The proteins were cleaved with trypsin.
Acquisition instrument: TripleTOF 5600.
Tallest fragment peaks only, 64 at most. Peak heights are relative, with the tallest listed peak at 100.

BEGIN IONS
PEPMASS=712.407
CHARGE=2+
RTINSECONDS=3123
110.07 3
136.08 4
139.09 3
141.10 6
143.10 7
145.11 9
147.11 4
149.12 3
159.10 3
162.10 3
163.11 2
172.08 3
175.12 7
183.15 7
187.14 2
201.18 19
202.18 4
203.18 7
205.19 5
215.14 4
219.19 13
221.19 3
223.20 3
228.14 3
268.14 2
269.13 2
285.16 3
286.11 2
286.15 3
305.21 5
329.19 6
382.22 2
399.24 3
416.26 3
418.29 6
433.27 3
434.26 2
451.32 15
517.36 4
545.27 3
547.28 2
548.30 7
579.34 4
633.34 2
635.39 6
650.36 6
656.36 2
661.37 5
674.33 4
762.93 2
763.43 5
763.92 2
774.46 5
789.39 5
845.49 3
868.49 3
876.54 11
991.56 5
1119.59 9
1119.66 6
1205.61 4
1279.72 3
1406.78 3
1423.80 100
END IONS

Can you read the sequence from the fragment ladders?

The precursor sits at m/z 712.407 with charge 2+, so the neutral mass is 1422.799 Da.

We read the y series from the C-terminus, starting from water plus a proton (19.018):
y1 175.12: +156.10 = R
y3 416.26: +241.14 = a gap that may be L/I + Q (this step gives no order)
y5 650.36: +234.10 = a gap that may be A + Y, or F + S, or H + P (this step gives no order)
y7 876.54: +226.18 = perhaps L/I + L/I
y8 991.56: +115.02 = D
Delta mass, final y ion to intact peptide (MH+): 432.25 = Q with the terminal +304.21

Reading the b ions from the N-terminus, with a proton (1.007) as the start:
b1 433.27: +432.26 = Q with the terminal +304.21
b2 548.30: +115.03 = D
b3 661.37: +113.07 = L/I
b4 774.46: +113.09 = L/I
b5 845.49: +71.03 = A

From b 845.49, y 416.26 and the neutral mass: 163.06 = Y

These singly charged ions give only part of the sequence: [+304.2054]-QDLLAY[gap 241.14]R. L is written for L/I.

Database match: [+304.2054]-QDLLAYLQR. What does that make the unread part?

Gap 241.14 -> LQ (241.143)
Calculated mass 1422.814 Da; observed 1422.799 Da.

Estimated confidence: fairly high
Identified fragments:
y7 876.54
b2 548.30
y1 175.12
y5 650.36
b3 661.37
b4 774.46
tag ion 305.21
y8 991.56
imm Y 136.08
b1 433.27
b5 845.49
y2-NH3 286.15
y3 416.26
y5-NH3 633.34